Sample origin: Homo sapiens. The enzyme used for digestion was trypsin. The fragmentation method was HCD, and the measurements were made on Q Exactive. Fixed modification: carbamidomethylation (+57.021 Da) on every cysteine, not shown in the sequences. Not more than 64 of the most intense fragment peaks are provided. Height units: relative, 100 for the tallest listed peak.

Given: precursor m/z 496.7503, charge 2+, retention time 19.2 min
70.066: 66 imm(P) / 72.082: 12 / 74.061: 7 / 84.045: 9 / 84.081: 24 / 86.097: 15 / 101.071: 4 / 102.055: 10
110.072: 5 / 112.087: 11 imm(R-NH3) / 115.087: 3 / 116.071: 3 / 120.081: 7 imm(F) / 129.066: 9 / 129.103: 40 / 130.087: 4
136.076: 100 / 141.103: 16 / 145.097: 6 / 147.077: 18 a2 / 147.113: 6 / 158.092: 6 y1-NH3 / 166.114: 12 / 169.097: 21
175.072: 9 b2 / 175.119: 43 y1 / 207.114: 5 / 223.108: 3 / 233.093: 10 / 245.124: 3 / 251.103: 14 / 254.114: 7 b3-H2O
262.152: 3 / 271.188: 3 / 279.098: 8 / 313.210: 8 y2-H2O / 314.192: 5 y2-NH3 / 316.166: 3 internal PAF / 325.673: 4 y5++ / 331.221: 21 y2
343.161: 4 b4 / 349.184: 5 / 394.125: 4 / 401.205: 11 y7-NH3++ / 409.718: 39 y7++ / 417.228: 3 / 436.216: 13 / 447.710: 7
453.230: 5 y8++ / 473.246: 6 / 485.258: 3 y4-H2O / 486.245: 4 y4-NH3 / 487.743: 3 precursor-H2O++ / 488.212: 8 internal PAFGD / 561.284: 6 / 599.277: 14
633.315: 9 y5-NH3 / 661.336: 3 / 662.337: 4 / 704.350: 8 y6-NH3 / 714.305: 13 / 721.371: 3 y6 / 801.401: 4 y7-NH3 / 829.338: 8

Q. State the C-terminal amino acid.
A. R (arginine).

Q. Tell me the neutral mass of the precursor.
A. From (m/z − 1.00728) × 2 we get 991.486 Da.

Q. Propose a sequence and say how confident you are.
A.
#1 SSPAFGDRR (high, 99%)

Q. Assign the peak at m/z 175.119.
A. That's y1 at m/z 175.119, in other words the last residue (R), charge 1+.

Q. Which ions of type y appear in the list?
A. y1, y2, y5, y6, y7 and y8.